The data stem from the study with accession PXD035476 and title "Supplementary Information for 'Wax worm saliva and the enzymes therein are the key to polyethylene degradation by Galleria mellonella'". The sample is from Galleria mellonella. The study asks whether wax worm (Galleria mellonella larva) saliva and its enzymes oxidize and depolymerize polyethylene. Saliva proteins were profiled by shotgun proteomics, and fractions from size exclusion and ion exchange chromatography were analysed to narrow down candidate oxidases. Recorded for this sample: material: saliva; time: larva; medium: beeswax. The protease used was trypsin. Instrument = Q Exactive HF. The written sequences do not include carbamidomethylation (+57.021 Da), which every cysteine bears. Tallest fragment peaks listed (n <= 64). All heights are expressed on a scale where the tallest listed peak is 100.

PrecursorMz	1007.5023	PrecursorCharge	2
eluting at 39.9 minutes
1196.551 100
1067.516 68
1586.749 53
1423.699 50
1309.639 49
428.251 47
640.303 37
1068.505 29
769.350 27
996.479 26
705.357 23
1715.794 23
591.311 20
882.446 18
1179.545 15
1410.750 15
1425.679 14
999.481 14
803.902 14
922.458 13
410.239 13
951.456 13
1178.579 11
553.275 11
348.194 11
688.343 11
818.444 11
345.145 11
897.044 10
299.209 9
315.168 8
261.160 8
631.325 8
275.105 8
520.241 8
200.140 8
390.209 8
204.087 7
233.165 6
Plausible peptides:
1) IGKEYNIEANIESYTNR: secure, 99%
PTMs: none | Mass error: +4.8 ppm | Explained intensity: 78% | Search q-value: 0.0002 | Observed mass: 2012.990 Da
Ions assigned:
b3 299.209
GKE internal 315.168
y3 390.209
b4-18 410.239
b4 428.251
EYNI internal 520.241
y4 553.275
b5 591.311
y5 640.303
b6 705.357
y6 769.350
b14-18^2 803.902
b7 818.444
y7 882.446
y15^2 922.458
y8 996.479
y9 1067.516
y10-17 1179.545
y10 1196.551
y11 1309.639
y12 1423.699
y13 1586.749
y14 1715.794